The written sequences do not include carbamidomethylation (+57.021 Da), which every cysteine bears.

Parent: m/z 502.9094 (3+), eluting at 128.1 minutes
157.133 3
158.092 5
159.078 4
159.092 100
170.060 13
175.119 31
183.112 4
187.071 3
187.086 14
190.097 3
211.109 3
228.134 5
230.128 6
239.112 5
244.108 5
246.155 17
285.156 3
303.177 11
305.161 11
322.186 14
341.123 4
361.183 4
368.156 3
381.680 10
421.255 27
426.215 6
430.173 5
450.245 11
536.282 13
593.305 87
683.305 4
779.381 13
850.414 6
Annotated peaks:
| m/z | ion |
|---|---|
| 175.12 | y1 +R |
| 322.19 | y2 +F |
| 421.26 | y3 +V |
| 536.28 | y4 +D |
| 593.31 | y5 +G |
| 779.38 | y6 +W |
| 850.41 | y7 +A |
| 228.13 | b2 +LN |
| 285.16 | b3 +G |
| 158.09 | y1-NH3 |
| 305.16 | y2-NH3 |
| 381.68 | y6-NH3^2+ |
| 211.11 | b2-NH3 |
| 159.08 | int AD-CO |
| 187.07 | int AD |
| 244.11 | int GW |
| 430.17 | int GWAD |
| 159.09 | W immonium |
Peptide matches: {"LNGWADAWGDVFR": "99%"}
Chemical formula: C70H95N19O19 | Precursor error: +0.8 ppm | Share of listed intensity explained: 76% | Cleavages seen: 9 of 12 | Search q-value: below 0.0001 | Source protein: Saccharopine dehydrogenase, putative (SPO3309, Q5LNA3) | Residues: 245-257

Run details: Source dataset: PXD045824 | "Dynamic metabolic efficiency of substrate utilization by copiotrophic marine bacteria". The study's record names Alteromonas macleodii and Ruegeria pomeroyi DSS-3. Sample conditions: strain: DSS-3; material: cells; medium: acetate. The digesting enzyme was trypsin. Data were collected on Orbitrap Fusion.